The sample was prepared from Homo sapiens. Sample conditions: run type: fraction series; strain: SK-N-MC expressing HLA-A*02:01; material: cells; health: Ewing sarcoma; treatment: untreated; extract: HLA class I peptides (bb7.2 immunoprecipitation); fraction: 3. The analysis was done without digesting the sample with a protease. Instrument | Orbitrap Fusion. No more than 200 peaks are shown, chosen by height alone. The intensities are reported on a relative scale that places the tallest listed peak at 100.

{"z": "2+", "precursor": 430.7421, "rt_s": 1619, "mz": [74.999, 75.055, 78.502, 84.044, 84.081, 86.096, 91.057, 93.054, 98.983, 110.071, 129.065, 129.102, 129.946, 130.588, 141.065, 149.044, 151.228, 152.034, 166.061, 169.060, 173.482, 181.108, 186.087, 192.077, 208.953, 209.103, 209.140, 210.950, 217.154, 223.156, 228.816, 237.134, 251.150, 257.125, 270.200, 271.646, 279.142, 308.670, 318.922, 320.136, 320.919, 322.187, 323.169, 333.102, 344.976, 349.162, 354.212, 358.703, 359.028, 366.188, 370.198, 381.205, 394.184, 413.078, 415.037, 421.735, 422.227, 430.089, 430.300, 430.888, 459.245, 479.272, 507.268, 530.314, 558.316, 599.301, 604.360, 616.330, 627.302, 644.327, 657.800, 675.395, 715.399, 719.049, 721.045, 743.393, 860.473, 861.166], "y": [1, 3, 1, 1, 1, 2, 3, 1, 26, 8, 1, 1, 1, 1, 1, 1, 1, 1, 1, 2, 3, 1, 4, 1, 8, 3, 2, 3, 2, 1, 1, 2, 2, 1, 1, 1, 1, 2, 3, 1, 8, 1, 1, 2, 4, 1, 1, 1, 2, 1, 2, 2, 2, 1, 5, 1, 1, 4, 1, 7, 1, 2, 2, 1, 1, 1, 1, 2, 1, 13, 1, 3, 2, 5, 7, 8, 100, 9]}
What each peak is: [(217.15, "y2+"), (354.21, "y3+"), (604.36, "y5+"), (675.40, "y6+"), (186.09, "b2+"), (257.13, "b3+"), (394.18, "b4+"), (507.27, "b5+"), (644.33, "b6+"), (743.39, "b7+"), (169.06, "b2-NH3+"), (627.30, "b6-NH3+"), (366.19, "a4+"), (479.27, "a5+"), (616.33, "a6+"), (715.40, "a7+"), (421.74, "p-H2O++"), (422.23, "p-NH3++"), (860.47, "p+"), (84.04, "imm. Q-NH3"), (86.10, "imm. L/I"), (110.07, "imm. H")]
Leading candidate: GQAHIHVV [confident]
Chemical formula: C38H61N13O10
Calculated mass: 859.4664 Da
Explained intensity: 53%
Source protein: AT-rich interactive domain-containing protein 2 (ARID2, Q68CP9)
Taxon: Homo sapiens
Observed mass: 859.470 Da
Residues the ladder does not order: G1-Q2